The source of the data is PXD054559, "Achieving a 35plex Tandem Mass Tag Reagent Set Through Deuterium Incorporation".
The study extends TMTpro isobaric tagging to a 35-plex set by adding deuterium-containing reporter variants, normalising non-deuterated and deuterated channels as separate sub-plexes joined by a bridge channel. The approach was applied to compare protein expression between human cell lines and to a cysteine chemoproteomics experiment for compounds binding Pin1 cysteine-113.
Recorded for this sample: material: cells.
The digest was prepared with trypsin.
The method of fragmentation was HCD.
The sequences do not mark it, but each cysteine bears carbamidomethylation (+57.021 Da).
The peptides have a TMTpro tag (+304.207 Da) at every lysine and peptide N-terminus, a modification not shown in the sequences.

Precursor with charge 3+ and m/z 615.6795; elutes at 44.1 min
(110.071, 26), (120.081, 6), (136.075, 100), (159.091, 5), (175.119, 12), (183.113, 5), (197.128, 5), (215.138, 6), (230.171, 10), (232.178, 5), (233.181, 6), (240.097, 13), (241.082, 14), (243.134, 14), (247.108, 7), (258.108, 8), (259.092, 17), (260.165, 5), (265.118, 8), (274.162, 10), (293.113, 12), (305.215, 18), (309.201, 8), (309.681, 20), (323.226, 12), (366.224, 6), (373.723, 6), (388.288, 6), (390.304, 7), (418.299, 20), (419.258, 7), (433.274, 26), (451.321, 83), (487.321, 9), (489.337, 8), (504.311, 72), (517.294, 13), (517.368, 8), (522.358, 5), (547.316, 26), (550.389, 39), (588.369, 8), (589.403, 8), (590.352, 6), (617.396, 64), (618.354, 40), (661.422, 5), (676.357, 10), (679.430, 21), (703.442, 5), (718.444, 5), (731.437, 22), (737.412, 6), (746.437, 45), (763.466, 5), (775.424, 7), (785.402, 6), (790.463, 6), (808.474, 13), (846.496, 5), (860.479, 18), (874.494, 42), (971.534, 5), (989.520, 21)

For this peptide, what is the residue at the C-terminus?
Lysine (K).

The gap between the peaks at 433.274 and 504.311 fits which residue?
The gap is 71.037, which matches alanine (A), residue mass 71.037.

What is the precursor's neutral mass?
In daltons, 1844.017, from (m/z − 1.00728) × 3.

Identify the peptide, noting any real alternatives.
QALEQYEEVK - very high

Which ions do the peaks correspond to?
{"136.075": "imm. Y", "215.138": "int LE-28", "240.097": "int EQ-18", "241.082": "int EE-18", "243.134": "int LE", "258.108": "int EQ", "259.092": "int EE", "265.118": "int YE-28", "293.113": "int YE", "305.215": "tag ion", "433.274": "b1", "451.321": "y1", "504.311": "b2", "550.389": "y2", "589.403": "a3", "617.396": "b3", "661.422": "y3-18", "679.430": "y3", "718.444": "a4", "746.437": "b4", "790.463": "y4-18", "808.474": "y4", "846.496": "a5", "874.494": "b5", "971.534": "y5"}